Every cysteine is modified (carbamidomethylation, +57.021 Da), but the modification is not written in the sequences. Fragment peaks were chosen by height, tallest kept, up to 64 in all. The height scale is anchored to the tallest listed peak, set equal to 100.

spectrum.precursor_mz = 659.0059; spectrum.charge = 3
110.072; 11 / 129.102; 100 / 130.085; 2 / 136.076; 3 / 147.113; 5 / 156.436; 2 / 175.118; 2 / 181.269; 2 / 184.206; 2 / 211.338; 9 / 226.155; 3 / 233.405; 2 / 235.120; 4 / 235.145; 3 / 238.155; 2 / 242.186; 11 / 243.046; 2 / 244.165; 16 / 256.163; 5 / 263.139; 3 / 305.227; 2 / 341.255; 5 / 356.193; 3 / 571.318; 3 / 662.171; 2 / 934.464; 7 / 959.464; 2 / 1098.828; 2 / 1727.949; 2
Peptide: LKVYAEAEHPHEAQQPK (strong, 90%)
Chemical formula: C88H135N25O27
Monoisotopic mass: 1973.9959 Da
Error: -0.0 ppm
Explained intensity: 76%
Backbone bonds with an ion: 6 of 16
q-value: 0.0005
Protein: Large ribosomal subunit protein uL13 (rplM, Q0KED9)
Organism: Cupriavidus necator
Residues whose order the peaks leave open: L1-K2, Y4-H9, P10-E12, A13-Q15
Peaks accounted for:
mz,ion
110.072,immonium H
129.102,y1-H2O
130.085,y1-NH3
136.076,immonium Y
147.113,y1
226.155,y2-H2O
242.186,b2
244.165,y2
341.255,b3
571.318,y5
934.464,y8

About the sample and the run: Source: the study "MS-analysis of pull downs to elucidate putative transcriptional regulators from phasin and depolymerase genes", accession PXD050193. Species of origin: Cupriavidus necator H16. The proteins had been digested by trypsin. Measured on Q Exactive HF. These are deconvoluted peaks, so an ion of higher charge, the precursor included, can appear at its 1+ m/z.